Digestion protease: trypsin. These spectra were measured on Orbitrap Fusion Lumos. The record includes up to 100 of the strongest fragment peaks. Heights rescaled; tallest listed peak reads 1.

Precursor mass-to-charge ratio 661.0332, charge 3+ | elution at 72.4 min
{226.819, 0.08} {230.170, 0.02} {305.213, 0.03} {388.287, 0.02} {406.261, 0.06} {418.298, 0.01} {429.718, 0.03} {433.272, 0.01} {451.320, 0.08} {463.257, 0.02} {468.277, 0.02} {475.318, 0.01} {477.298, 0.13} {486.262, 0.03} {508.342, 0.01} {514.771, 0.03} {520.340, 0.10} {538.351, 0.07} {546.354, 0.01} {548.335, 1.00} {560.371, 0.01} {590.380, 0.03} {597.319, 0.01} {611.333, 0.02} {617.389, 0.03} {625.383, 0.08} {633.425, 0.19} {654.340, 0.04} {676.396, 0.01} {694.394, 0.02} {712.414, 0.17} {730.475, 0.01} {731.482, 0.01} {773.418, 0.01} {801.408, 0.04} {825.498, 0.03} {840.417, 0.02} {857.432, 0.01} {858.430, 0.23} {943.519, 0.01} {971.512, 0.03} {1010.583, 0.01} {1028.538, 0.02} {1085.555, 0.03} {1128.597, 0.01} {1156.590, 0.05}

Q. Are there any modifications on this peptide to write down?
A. Yes. Modification(s): a TMTpro tag on the N-terminus and a TMTpro tag on K14.

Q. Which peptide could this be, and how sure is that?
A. (+304.21)-YEGFGIGGAISSSK(+304.21)
Confidence: high

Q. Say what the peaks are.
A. b5 at 858.43, y4 at 712.41, y2-H2O at 520.34, y1 at 451.32, y3 at 625.38, y2 at 538.35, b9 at 1156.59, b4 at 801.41, b3 at 654.34, b6 at 971.51, y5 at 825.50, whole tag at 305.21, b8 at 1085.56, b5-H2O at 840.42, b1 at 468.28, b7 at 1028.54, b2 at 597.32, a4 at 773.42, a6 at 943.52, a9 at 1128.60, y8 at 1010.58

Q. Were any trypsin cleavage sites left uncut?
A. No.